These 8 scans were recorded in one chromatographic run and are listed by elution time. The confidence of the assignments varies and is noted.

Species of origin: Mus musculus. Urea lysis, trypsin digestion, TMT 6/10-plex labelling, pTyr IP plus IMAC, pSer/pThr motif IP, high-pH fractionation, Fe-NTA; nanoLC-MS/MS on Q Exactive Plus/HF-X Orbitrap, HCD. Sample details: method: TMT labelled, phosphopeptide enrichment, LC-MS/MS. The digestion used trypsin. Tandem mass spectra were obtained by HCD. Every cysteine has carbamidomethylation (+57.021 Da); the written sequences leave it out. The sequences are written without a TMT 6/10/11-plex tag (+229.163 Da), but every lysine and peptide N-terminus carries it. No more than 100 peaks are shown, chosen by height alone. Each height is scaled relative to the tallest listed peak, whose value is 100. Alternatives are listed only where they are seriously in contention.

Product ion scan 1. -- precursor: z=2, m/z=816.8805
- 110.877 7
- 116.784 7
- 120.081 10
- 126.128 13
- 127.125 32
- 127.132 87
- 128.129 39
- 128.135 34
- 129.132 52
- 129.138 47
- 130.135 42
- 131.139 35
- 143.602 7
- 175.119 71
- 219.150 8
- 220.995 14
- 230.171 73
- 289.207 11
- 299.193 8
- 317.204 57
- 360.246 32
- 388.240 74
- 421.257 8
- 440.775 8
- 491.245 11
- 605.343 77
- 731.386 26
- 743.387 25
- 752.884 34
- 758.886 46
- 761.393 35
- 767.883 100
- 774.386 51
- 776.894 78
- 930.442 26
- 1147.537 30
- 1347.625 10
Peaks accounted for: 120.081 imm. F | 126.128 tag reporter | 127.125 tag reporter | 127.132 tag reporter | 128.129 tag reporter | 128.135 tag reporter | 129.132 tag reporter | 129.138 tag reporter | 130.135 tag reporter | 131.139 tag reporter | 175.119 y1 | 230.171 tag ion | 289.207 a1 | 317.204 b1 | 360.246 a2 | 388.240 b2 | 421.257 y3 | 605.343 y5 | 761.393 y7-H3PO4 | 774.386 b6 | 930.442 b8-H3PO4 | 1147.537 y11-H3PO4
Likeliest peptide: SAPSSDSS(+79.97)PSFVR
P(correct): 90%
Alternative assignments: SAPSSDS(+79.97)SPSFVR, 5%
Cleavages seen: 6 of 12
From protein: Sterile alpha motif domain-containing protein 14 (Samd14, Q8K070)
Residues the ladder does not order: P3-D6, S7-S8, P9-S10, F11-V12

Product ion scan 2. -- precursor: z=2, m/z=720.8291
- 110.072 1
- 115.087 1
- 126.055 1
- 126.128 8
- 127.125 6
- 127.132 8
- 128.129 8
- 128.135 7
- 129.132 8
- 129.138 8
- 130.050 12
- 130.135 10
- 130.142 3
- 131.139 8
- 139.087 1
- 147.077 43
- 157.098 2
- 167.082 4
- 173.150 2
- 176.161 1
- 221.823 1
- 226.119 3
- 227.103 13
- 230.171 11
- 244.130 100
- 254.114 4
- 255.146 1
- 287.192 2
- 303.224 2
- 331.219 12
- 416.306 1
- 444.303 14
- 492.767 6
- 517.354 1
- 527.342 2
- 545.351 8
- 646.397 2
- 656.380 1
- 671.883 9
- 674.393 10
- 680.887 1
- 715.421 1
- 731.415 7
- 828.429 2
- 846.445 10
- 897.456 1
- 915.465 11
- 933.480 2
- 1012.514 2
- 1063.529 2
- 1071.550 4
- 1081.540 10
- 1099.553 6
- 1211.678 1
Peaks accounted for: 126.128 tag reporter | 127.125 tag reporter | 127.132 tag reporter | 128.129 tag reporter | 128.135 tag reporter | 129.132 tag reporter | 129.138 tag reporter | 130.135 tag reporter | 130.142 tag reporter | 131.139 tag reporter | 147.077 y1 | 226.119 y2-H2O | 227.103 y2-NH3 | 230.171 tag ion | 244.130 y2 | 303.224 a1 | 331.219 b1 | 416.306 a2 | 444.303 b2 | 517.354 a3 | 527.342 b3-H2O | 545.351 b3 | 646.397 a4 | 656.380 b4-H2O | 674.393 b4 | 731.415 b5 | 828.429 b6-H2O | 846.445 b6 | 915.465 b7-H2O | 933.480 b7 | 1012.514 b8-H2O | 1099.553 b9-H3PO4
Likeliest peptide: TLTEGDSPS(+79.97)PQ
P(correct): 85%
Alternative assignments: TLTEGDS(+79.97)PSPQ, 15%
Cleavages seen: 9 of 10
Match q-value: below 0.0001
From protein: Transmembrane ascorbate-dependent reductase CYB561 (Cyb561, Q60720)
Residues the ladder does not order: P8-S9

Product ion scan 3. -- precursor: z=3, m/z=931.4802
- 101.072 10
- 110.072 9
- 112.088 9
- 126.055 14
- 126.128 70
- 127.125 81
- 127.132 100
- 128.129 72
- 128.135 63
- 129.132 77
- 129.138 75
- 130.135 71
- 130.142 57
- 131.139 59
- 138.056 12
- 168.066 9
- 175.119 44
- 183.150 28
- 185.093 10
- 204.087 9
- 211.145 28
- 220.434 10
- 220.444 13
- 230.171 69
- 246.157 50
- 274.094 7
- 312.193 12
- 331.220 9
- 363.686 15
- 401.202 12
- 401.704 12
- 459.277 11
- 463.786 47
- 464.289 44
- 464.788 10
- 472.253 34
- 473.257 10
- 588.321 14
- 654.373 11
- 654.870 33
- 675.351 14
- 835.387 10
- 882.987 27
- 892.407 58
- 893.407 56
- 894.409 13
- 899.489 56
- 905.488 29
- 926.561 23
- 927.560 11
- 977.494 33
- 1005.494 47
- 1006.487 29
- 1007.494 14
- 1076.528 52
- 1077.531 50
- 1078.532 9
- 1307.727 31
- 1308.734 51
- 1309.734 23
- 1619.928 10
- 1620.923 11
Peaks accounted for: 101.072 imm. Q | 112.088 imm. R-NH3 | 126.128 tag reporter | 127.125 tag reporter | 127.132 tag reporter | 128.129 tag reporter | 128.135 tag reporter | 129.132 tag reporter | 129.138 tag reporter | 130.135 tag reporter | 130.142 tag reporter | 131.139 tag reporter | 175.119 y1 | 183.150 internal PL-CO | 185.093 internal PS | 211.145 internal PL | 230.171 tag ion | 246.157 y2 | 312.193 internal PLT | 331.220 b1 | 459.277 b2 | 463.786 y6++ | 464.289 y6++ iso1 | 464.788 y6++ iso2 | 472.253 y4 | 473.257 y4 iso1 | 588.321 b3 | 654.373 y10-H3PO4++ | 675.351 b4 | 835.387 b5 | 892.407 b6 | 893.407 b6 iso1 | 894.409 b6 iso2 | 926.561 y6 | 927.560 y6 iso1 | 977.494 a7 | 1005.494 b7 | 1076.528 b8 | 1077.531 b8 iso1 | 1078.532 b8 iso2 | 1307.727 y10-H3PO4
Likeliest peptide: TQESCGIAPLTPSQS(+79.97)PKPEAR
P(correct): 80%
Alternative assignments: TQESCGIAPLTPS(+79.97)QSPKPEAR, 15%
From protein: Heat shock 70 kDa protein 12B (Hspa12b, Q9CZJ2)

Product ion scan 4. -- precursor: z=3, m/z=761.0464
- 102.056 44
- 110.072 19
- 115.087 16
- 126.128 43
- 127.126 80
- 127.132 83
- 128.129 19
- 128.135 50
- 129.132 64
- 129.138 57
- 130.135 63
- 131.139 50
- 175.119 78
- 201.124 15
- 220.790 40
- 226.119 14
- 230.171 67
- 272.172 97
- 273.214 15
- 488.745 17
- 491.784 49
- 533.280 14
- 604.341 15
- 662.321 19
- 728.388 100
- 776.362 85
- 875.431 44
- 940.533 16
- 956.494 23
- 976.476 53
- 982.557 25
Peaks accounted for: 102.056 imm. E | 126.128 tag reporter | 127.126 tag reporter | 127.132 tag reporter | 128.129 tag reporter | 128.135 tag reporter | 129.132 tag reporter | 129.138 tag reporter | 130.135 tag reporter | 131.139 tag reporter | 175.119 y1 | 201.124 internal VT | 226.119 internal PQ | 230.171 tag ion | 272.172 y2 | 491.784 y9-H3PO4++ | 533.280 b3 | 604.341 y11-H3PO4++ | 662.321 b4 | 728.388 prec-H3PO4+++ | 776.362 b6 | 875.431 b7 | 956.494 b17-H3PO4++ | 976.476 b8 | 982.557 y9-H3PO4
Likeliest peptide: ESSEGGVTPQPPPRPPS(+79.97)PR
P(correct): 90%
Cleavages seen: 7 of 18
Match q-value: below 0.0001
From protein: SH3 and multiple ankyrin repeat domains protein 1 (Shank1, D3YZU1)
Residues the ladder does not order: E1-S3, P9-S17

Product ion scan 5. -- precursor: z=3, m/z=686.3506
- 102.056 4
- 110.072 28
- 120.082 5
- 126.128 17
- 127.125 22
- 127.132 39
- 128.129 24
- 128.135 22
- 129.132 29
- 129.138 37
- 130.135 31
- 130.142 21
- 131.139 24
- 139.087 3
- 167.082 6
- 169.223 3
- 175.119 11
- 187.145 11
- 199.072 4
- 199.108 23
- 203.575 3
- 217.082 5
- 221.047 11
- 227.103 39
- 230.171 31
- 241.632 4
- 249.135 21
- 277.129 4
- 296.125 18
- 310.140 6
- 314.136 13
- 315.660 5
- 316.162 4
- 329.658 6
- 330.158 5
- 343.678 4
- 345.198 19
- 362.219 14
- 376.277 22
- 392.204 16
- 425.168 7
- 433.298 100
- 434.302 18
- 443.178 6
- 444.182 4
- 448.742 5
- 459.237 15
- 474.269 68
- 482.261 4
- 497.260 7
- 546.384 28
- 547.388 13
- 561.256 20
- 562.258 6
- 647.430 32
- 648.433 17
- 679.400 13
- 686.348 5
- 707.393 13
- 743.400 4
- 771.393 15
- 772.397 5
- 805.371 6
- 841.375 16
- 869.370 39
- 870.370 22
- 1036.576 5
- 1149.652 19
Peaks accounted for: 102.056 imm. E | 126.128 tag reporter | 127.125 tag reporter | 127.132 tag reporter | 128.129 tag reporter | 128.135 tag reporter | 129.132 tag reporter | 129.138 tag reporter | 130.135 tag reporter | 130.142 tag reporter | 131.139 tag reporter | 230.171 tag ion | 296.125 internal PES-H2O | 314.136 internal PES | 345.198 b1 | 376.277 y1 | 433.298 y2 | 434.302 y2 iso1 | 443.178 internal PESE | 444.182 internal PESE iso1 | 546.384 y3 | 547.388 y3 iso1 | 561.256 b3-H3PO4 | 562.258 b3-H3PO4 iso1 | 647.430 y4 | 648.433 y4 iso1 | 686.348 prec+++ | 771.393 b5-H3PO4 | 772.397 b5-H3PO4 iso1 | 805.371 b5-CH4SO | 841.375 a5 | 869.370 b5 | 870.370 b5 iso1
Likeliest peptide: DM(+15.99)S(+79.97)PLPESEVTLGK
P(correct): 99%
Cleavages seen: 6 of 13
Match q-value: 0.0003
From protein: Microtubule-associated protein 4 (Map4, P27546)
Residues the ladder does not order: M2-L5, P6-V10

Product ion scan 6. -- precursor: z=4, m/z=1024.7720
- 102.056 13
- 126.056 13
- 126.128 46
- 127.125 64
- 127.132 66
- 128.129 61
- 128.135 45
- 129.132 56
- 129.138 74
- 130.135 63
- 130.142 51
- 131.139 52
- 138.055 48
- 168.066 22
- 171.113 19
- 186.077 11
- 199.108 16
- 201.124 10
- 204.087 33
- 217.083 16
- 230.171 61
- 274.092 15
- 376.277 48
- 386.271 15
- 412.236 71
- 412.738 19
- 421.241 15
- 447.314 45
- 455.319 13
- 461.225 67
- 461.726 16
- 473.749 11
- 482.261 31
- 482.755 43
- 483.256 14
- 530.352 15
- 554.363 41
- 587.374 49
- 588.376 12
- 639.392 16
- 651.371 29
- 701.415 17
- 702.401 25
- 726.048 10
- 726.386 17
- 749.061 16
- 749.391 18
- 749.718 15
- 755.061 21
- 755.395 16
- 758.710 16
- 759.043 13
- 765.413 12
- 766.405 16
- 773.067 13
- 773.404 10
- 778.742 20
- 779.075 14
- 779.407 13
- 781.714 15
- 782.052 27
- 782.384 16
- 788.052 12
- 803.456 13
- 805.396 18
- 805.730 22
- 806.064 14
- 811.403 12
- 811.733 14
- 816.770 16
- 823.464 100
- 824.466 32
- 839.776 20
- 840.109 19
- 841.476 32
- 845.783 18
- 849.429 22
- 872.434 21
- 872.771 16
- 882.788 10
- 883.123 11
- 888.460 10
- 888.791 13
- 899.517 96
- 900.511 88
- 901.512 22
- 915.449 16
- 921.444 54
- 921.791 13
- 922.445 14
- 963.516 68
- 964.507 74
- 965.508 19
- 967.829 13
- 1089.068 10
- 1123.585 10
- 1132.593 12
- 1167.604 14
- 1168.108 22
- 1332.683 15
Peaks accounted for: 102.056 imm. E | 126.128 tag reporter | 127.125 tag reporter | 127.132 tag reporter | 128.129 tag reporter | 128.135 tag reporter | 129.132 tag reporter | 129.138 tag reporter | 130.135 tag reporter | 130.142 tag reporter | 131.139 tag reporter | 230.171 tag ion | 376.277 y1 | 386.271 b1 | 412.236 b6-H3PO4++ | 412.738 b6-H3PO4++ iso1 | 447.314 y2 | 461.225 b6++ | 461.726 b6++ iso1 | 473.749 y7-NH3++ | 482.261 y7++ | 530.352 y3-CH4SO | 554.363 b3-H3PO4 | 587.374 y4-CH4SO | 588.376 y4-CH4SO iso1 | 639.392 b8-H3PO4++ | 651.371 y4 | 701.415 y5-CH4SO | 758.710 b17+++ | 759.043 b17+++ iso1 | 765.413 y5 | 811.403 b19+++ | 811.733 b19+++ iso1 | 823.464 b6-H3PO4 | 824.466 b6-H3PO4 iso1 | 849.429 y6-NH3 | 899.517 y7-CH4SO | 921.444 b6 | 922.445 b6 iso1 | 963.516 y7 | 1132.593 y9-NH3 | 1167.604 b19-H3PO4++ | 1168.108 b19-H3PO4++ iso1
Likeliest peptide: RVS(+79.97)GPDPKPGSNCSPAQSALSEVSSVPTNGM(+15.99)AK
P(correct): 90%
Cleavages seen: 9 of 32
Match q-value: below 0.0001
From protein: Ubiquitin-like modifier-activating enzyme 1 (Uba1, Q02053)
Residues the ladder does not order: V2-D6, P7-Q17, S18-A19, L20-V26, P27-T28, G30-M31

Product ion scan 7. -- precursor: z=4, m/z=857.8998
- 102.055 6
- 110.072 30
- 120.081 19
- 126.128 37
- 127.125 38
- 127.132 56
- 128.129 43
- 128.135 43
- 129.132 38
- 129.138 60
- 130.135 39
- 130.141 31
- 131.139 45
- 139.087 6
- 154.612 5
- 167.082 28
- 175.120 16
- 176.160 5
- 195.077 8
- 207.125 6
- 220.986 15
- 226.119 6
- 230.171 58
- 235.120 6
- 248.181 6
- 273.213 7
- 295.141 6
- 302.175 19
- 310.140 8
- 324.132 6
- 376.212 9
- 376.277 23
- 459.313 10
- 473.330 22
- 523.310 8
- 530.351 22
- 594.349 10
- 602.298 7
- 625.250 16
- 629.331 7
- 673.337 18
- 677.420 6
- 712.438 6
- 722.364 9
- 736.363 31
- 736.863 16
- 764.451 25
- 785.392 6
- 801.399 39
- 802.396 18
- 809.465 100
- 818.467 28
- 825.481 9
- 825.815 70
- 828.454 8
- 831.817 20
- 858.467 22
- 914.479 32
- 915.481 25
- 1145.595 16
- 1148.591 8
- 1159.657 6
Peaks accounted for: 102.055 imm. E | 110.072 imm. H | 120.081 imm. F | 126.128 tag reporter | 127.125 tag reporter | 127.132 tag reporter | 128.129 tag reporter | 128.135 tag reporter | 129.132 tag reporter | 129.138 tag reporter | 130.135 tag reporter | 130.141 tag reporter | 131.139 tag reporter | 230.171 tag ion | 310.140 internal PPD | 324.132 internal HGE | 376.277 y1 | 459.313 y2-CH4SO | 523.310 y2 | 530.351 y3-CH4SO | 594.349 y3 | 602.298 b3 | 625.250 internal PPDEAD | 673.337 b4 | 677.420 y4-CH4SO | 736.363 b11++ | 736.863 b11++ iso1 | 764.451 y5-CH4SO | 801.399 b5 | 802.396 b5 iso1 | 828.454 y5 | 914.479 b6 | 915.481 b6 iso1 | 1148.591 b8
Likeliest peptide: ENEAQLPHHGEPPDEADLS(+79.97)PQSFAM(+15.99)K
P(correct): 85%
Cleavages seen: 10 of 25
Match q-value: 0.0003
From protein: 5'-3' exoribonuclease 1 (Xrn1, P97789)
Residues the ladder does not order: E1-E3, P7-H8, H9-E11, P12-Q21, S22-F23

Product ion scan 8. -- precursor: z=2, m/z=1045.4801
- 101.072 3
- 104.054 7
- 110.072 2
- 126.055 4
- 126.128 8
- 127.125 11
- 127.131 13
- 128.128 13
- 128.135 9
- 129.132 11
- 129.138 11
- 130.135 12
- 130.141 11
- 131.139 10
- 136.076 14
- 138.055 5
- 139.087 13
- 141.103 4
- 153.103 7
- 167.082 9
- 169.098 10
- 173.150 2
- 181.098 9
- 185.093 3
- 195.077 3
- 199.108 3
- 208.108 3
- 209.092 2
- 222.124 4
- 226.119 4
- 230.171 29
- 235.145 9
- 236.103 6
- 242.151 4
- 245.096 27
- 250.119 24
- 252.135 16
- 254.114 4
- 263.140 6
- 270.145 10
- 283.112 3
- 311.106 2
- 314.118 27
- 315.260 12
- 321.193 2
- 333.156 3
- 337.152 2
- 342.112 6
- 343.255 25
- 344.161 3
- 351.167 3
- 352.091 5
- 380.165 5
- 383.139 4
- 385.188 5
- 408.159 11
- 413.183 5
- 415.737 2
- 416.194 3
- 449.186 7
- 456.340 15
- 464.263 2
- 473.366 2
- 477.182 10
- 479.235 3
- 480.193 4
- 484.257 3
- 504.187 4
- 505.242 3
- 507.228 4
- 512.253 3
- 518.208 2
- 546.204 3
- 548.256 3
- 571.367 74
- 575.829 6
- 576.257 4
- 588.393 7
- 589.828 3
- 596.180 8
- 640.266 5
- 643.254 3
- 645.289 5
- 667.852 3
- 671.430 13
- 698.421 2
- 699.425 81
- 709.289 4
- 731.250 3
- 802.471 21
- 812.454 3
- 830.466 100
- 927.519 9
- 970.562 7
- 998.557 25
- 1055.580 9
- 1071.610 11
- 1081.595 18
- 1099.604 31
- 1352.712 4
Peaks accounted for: 101.072 imm. Q | 104.054 imm. M | 126.128 tag reporter | 127.125 tag reporter | 127.131 tag reporter | 128.128 tag reporter | 128.135 tag reporter | 129.132 tag reporter | 129.138 tag reporter | 130.135 tag reporter | 130.141 tag reporter | 131.139 tag reporter | 136.076 imm. Y | 141.103 internal PA-CO | 167.082 internal PS-H2O | 169.098 internal PA | 181.098 internal TP-H2O | 185.093 internal PS | 199.108 internal TP | 230.171 tag ion | 235.145 internal YV-CO | 245.096 internal PM(+15.99) | 252.135 internal PAT-H2O | 263.140 internal YV | 270.145 internal PAT | 283.112 internal M(+15.99)Y-CO | 311.106 internal M(+15.99)Y | 315.260 a1 | 343.255 b1 | 352.091 internal PSS(+79.97) | 408.159 internal PM(+15.99)Y | 456.340 b2 | 507.228 internal PM(+15.99)YV | 571.367 b3 | 596.180 internal PSS(+79.97)PM(+15.99) | 640.266 y5 | 671.430 a4 | 699.425 b4 | 709.289 y6-H3PO4 | 802.471 a5 | 812.454 b5-H2O | 830.466 b5 | 927.519 b6 | 970.562 a7 | 998.557 b7 | 1071.610 a8 | 1081.595 b8-H2O | 1099.604 b8 | 1352.712 b11-H3PO4
Likeliest peptide: ILDQMPATPSS(+79.97)PM(+15.99)YVD
P(correct): 85%
Alternative assignments: ILDQMPATPS(+79.97)SPM(+15.99)YVD, 10%
Cleavages seen: 9 of 15
From protein: Dual specificity mitogen-activated protein kinase kinase 4 (Map2k4, P47809)
Residues the ladder does not order: P9-S11, P12-D16